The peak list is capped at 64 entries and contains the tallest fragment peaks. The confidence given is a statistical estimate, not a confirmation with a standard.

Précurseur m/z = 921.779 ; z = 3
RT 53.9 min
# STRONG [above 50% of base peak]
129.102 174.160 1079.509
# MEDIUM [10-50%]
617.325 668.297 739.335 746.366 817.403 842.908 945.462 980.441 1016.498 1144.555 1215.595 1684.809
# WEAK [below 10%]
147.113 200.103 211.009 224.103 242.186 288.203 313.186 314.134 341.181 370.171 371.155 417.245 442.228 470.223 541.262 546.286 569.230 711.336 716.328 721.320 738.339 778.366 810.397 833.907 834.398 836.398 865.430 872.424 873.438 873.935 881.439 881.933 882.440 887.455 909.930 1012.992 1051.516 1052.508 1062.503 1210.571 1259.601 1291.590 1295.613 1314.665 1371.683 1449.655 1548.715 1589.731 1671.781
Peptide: HSGDTAVAPSGVPDTGVAQAQAEAEERI
Certainty: confident
Bonds covered: 18 of 27
Ion assignments:
ion	m/z
y2	288.203
y3	417.245
y4	546.286
y5	617.325
y6	746.366
y7	817.403
y8	945.462
y9	1016.498
y10	1144.555
y11	1215.595
y12	1314.665
y13	1371.683
y16	1684.809
y16^2	842.908
y20^2	1012.992
b6	569.230
b7	668.297
b8	739.335
b8^2	370.171
b11	980.441
b12	1079.509
b14	1291.590
b16	1449.655
b17	1548.715
b20^2	909.930
y16-H2O^2	833.907
y16-NH3^2	834.398
b8-H2O	721.320
b16-H2O^2	716.328
a8	711.336
a12	1051.516
int(AQ)	200.103
int(PDT)	314.134
int(PSGV)	341.181
int(PDTG)	371.155
int(PDTGV)	470.223
int(PDTGVA)	541.262

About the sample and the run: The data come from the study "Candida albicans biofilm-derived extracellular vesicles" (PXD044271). organism=Candida albicans. Sample conditions: strain: SC5314; material: biofilm-derived extracellular vesicles; medium: RPMI 1640 with HEPES; time: 48 h biofilm growth. The peptides come from proteins digested with trypsin. MS used: Q Exactive HF.